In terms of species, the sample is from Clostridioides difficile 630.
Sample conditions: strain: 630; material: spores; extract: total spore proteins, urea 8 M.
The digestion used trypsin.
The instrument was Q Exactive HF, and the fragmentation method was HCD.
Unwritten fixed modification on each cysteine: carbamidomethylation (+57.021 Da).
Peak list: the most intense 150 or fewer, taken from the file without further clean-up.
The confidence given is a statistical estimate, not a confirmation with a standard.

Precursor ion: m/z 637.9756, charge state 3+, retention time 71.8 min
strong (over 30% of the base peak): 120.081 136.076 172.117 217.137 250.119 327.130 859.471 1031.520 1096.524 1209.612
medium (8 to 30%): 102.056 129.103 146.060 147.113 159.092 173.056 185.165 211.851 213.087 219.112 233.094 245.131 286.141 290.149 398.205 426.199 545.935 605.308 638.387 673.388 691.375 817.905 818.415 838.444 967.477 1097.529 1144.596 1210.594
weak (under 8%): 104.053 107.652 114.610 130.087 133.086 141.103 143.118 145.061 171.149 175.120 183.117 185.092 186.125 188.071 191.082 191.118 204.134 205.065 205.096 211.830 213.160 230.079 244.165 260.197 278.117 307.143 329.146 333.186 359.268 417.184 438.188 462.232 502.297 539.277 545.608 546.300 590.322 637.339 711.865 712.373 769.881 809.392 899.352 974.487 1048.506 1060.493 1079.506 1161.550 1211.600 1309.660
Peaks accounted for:
175.120 y1 +R
333.186 y3 +SA
462.232 y4 +E
590.322 y5 +K
691.375 y6 +T
838.444 y7 +F
967.477 y8 +E
1096.524 y9 +E
1209.612 y10 +I
605.308 y10(2+)
711.865 y12(2+) +NV
817.905 y14(2+) +PD
545.608 y14(3+)
278.117 b2 +NY
1079.506 y9-17
809.392 y14-17(2+)
250.119 a2
327.130 internal PDN
329.146 internal DNV
426.199 internal PDNV
102.056 imm. E
120.081 imm. F
136.076 imm. Y
712.373 y12(2+) 13C
1097.529 y9 13C
First choice: NYPDNVIEEFTKESAR
Match probability: 0.99
Molecular formula: C83H126N22O30 | Monoisotopic mass: 1910.9010 Da | Error: +2.1 ppm | Intensity explained: 41% | Source protein: Pyruvate carboxylase (pycA, Q18CA4) | Protein positions: 621-636 | Taxon: Clostridioides difficile | Neutral mass: 1910.905 Da | Order not shown by the fragments: N1-Y2, P3-D4, N5-V6, S14-A15